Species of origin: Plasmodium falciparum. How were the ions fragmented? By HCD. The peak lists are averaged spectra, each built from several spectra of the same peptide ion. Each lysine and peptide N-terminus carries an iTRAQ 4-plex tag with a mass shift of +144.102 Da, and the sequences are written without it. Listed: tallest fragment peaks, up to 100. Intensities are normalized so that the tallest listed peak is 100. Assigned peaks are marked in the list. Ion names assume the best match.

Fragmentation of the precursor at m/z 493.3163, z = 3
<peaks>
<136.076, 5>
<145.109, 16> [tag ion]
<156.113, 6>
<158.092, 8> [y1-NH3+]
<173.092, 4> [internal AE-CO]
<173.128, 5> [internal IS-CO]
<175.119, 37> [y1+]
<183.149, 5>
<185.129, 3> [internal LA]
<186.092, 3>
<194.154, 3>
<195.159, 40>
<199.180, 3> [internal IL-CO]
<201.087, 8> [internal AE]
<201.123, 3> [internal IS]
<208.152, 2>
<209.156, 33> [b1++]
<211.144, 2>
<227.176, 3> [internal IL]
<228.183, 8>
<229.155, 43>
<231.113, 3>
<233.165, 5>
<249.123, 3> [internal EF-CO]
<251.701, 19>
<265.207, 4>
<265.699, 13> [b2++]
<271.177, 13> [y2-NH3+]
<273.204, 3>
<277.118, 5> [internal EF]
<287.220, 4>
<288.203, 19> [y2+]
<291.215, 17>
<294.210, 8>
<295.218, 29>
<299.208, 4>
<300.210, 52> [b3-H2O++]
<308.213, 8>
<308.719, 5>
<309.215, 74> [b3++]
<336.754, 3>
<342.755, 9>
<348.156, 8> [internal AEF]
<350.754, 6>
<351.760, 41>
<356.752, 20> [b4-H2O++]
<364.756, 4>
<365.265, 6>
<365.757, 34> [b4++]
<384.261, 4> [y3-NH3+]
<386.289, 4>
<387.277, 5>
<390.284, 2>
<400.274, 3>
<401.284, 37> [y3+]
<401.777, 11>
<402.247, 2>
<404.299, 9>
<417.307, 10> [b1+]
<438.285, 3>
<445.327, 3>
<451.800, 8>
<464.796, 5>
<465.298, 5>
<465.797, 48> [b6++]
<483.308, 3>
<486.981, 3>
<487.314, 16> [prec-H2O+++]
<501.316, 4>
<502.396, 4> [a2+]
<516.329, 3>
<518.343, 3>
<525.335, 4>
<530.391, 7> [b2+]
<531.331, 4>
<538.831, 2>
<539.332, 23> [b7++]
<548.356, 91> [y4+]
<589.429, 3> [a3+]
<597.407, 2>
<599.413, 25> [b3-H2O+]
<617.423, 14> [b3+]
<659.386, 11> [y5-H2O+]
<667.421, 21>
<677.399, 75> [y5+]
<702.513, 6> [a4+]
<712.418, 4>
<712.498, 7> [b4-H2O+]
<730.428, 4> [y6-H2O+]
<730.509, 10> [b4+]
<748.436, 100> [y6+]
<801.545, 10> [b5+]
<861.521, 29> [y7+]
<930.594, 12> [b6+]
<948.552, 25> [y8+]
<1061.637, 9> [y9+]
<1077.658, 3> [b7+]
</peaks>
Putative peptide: KISLAEFILR
Chance of being right: 99%
Next best: none found
Modified residues: only the fixed ones
Theoretical neutral mass: 1476.9272 Da
Cleavages seen: 9 of 9
Stretches of unproven order: none